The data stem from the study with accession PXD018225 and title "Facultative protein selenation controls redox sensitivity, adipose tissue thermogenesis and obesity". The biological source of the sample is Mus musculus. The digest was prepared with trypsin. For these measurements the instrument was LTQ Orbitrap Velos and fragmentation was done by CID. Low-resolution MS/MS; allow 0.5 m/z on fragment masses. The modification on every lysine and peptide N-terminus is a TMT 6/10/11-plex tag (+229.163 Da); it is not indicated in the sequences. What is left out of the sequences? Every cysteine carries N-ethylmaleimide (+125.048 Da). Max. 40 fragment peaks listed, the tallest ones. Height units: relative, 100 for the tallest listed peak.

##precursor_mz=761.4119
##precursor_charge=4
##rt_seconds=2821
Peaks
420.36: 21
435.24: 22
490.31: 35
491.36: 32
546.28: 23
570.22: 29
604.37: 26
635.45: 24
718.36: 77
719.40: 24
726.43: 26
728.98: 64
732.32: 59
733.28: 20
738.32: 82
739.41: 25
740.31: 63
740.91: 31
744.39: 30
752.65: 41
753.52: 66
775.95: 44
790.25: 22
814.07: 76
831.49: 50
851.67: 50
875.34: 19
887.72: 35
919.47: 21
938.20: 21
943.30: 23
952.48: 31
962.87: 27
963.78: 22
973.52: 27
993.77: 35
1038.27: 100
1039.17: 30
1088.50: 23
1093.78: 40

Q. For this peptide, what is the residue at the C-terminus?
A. Arginine (R)

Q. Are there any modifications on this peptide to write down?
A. No, none to report.

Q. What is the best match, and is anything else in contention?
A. {"SASAPTLAETEKETAEHLNLAGTSR": 0.99}

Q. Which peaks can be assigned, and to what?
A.
mz,ion
420.36,y4+
604.37,y6+
718.36,y7+
831.49,y8+
635.45,y12++
943.30,y15++
993.77,y16++
1093.78,y18++
546.28,b4+
744.39,b6+
887.72,b13++
938.20,b14++
973.52,b15++
1038.27,b16++
738.32,b17+++
775.95,b18+++
851.67,b20+++
875.34,b21+++
726.43,b6-H2O+
814.07,b19+++ or b12-H2O++
719.40,y7+ M+1

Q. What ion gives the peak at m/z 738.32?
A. The ion b17+++ accounts for m/z 738.32: the first 17 residues (SASAPTLAETEKETAEH), charge 3+.

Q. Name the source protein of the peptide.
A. PTPRF interacting protein, binding protein 1 (liprin beta 1) (Ppfibp1, F6YZ95), residues 97 to 121.

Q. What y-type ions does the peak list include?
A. y4, y6, y7, y8, y12, y15, y16 and y18.

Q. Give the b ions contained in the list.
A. b4, b6, b13, b14, b15, b16, b17, b18, b20 and b21.